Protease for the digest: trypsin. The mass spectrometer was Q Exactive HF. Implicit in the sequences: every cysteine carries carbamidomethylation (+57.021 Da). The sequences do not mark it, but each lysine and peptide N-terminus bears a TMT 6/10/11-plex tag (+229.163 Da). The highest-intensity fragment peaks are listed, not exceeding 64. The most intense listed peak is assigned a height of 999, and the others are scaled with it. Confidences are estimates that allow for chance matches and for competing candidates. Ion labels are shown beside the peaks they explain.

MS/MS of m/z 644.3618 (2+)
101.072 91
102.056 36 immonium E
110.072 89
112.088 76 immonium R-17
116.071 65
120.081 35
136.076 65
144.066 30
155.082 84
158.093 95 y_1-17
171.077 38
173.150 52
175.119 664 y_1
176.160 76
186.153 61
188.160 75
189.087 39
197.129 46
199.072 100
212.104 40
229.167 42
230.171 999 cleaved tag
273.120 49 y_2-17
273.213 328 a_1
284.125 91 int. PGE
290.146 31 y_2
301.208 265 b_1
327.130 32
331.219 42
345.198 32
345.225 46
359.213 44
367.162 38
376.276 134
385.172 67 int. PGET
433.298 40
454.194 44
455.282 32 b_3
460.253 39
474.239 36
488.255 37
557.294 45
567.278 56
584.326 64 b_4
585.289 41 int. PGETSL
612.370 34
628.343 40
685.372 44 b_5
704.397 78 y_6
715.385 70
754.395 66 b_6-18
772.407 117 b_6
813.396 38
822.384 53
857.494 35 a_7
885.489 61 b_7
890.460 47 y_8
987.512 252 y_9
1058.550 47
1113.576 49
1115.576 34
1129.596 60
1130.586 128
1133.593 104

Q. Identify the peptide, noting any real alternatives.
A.
  APGETSLIDR | firm

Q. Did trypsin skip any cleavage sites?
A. None present.